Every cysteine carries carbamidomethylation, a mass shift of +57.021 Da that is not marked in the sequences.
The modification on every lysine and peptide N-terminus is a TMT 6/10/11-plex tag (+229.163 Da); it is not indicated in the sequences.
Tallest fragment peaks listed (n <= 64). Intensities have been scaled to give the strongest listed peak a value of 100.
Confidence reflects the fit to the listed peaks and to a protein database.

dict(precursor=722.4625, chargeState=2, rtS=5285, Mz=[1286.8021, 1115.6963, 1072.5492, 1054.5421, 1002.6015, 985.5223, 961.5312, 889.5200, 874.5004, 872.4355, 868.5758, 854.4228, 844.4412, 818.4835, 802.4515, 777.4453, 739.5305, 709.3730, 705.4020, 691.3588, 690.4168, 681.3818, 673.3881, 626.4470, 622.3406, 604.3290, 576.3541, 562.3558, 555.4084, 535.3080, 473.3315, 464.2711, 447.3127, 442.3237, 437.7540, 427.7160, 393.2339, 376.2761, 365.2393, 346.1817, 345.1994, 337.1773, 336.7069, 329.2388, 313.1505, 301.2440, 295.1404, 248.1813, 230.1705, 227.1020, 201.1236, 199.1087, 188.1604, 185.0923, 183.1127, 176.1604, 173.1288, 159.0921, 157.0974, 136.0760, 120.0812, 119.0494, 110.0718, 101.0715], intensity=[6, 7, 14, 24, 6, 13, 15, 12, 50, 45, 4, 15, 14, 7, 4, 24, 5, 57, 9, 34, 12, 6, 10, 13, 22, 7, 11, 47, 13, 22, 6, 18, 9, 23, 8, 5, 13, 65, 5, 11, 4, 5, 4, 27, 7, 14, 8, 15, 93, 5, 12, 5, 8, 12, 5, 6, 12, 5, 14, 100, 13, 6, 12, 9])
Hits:
  VLIALEEAK	0.99
PTMs: only the fixed ones
Elemental formula: C61[13C]8H120N12[15N]2O18
Monoisotopic mass: 1442.9114 Da
Precursor mass error: -0.7 ppm
Share of listed intensity explained: 29%
From protein: Complement C3 (C3, A0ABI8ASL7)
Residues: 1148-1156
Precursor neutral mass: 1442.910 Da
Cleavage: one end was not made by the enzyme
Residues the ladder does not order: none
What each peak is:
230.1705 → cleaved tag
301.2440 → a1
329.2388 → b1
376.2761 → y1
442.3237 → b2
447.3127 → y2
555.4084 → b3
576.3541 → y3
626.4470 → b4
705.4020 → y4
739.5305 → b5
818.4835 → y5
868.5758 → b6
889.5200 → y6
1002.6015 → y7
1115.6963 → y8

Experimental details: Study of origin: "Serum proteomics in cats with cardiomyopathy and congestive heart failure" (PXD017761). Species sampled: Felis catus. Sample details: material: serum. Digestion protease: trypsin. Analysis was carried out on Q Exactive.